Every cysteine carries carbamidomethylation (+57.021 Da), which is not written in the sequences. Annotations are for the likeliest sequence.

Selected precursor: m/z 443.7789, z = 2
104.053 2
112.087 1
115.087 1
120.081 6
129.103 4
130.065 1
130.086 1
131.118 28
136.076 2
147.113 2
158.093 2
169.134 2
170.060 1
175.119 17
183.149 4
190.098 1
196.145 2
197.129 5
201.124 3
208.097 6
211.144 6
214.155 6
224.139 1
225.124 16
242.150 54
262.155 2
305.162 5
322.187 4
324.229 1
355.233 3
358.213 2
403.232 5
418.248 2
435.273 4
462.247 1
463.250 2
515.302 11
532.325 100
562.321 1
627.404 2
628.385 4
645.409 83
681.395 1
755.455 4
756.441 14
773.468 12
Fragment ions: Imm-R-NH3 = 112.087 | Imm-F = 120.081 | y1-NH3 = 158.093 | y1 = 175.119 | internal LP-CO = 183.149 | internal LP = 211.144 | a2 = 214.155 | b2-H2O = 224.139 | b2-NH3 = 225.124 | b2 = 242.150 | y2-NH3 = 305.162 | y2 = 322.187 | internal LPL = 324.229 | b3 = 355.233 | internal PLF = 358.213 | y3-NH3 = 418.248 | y3 = 435.273 | y4-NH3 = 515.302 | y4 = 532.325 | y5-NH3 = 628.385 | y5 = 645.409 | y6-NH3 = 756.441 | y6 = 773.468
Suggested sequence: LQLPLFR (99%)
PTMs: none; Explained intensity: 82%; Cleavages seen: 6 of 6; Order taken from the database: none

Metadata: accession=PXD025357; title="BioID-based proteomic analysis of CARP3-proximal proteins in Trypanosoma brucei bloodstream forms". The sample analysed here came from Trypanosoma brucei. Recorded for this sample: material: cells; time: bloodstream form. Digestion protease: trypsin. MS instrument: Q Exactive. Fragments with a clear isotope pattern were recalculated as singly charged ions.